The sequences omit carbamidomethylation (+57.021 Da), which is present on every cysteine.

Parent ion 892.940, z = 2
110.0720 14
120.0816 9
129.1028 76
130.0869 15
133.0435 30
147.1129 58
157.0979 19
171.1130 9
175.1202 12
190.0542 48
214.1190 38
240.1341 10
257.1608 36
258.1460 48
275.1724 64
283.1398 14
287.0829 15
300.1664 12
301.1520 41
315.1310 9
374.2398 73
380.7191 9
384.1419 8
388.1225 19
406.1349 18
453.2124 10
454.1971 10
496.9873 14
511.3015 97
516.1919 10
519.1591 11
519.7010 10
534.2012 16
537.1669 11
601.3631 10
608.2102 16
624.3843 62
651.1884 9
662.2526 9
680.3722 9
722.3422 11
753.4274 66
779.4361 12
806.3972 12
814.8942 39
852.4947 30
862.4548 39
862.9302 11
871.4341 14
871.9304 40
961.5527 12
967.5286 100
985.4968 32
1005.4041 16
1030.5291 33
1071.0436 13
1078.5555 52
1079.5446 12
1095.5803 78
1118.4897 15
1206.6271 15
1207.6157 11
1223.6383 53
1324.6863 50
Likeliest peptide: (carb)-IGSCTQQDVELHVQK (confident)
Chemical formula: C73H121N23O27S | Share of listed intensity explained: 66% | Cleavages seen: 14 of 14 | Measured neutral mass: 1783.865 Da | Order not shown by the fragments: none
Fragment annotation:
110.0720 imm. H
129.1028 a1
130.0869 y1-NH3
133.0435 imm. C(cam)
147.1129 y1
157.0979 b1
214.1190 b2
257.1608 y2-H2O
258.1460 y2-NH3
275.1724 y2
283.1398 b3-H2O
301.1520 b3
374.2398 y3
511.3015 y4
624.3843 y5
753.4274 y6
814.8942 y14 2+
852.4947 y7
967.5286 y8
1078.5555 y9-NH3
1095.5803 y9
1206.6271 y10-NH3
1223.6383 y10
1324.6863 y11

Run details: Sample origin: Homo sapiens. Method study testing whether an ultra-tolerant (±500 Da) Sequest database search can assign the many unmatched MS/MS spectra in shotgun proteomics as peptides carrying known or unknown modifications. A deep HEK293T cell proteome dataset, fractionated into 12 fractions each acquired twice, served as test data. Sample conditions: strain: HEK293T; material: cells; method: Q Exactive, data-dependent MS/MS. The protease here was trypsin. Ion dissociation was performed by HCD.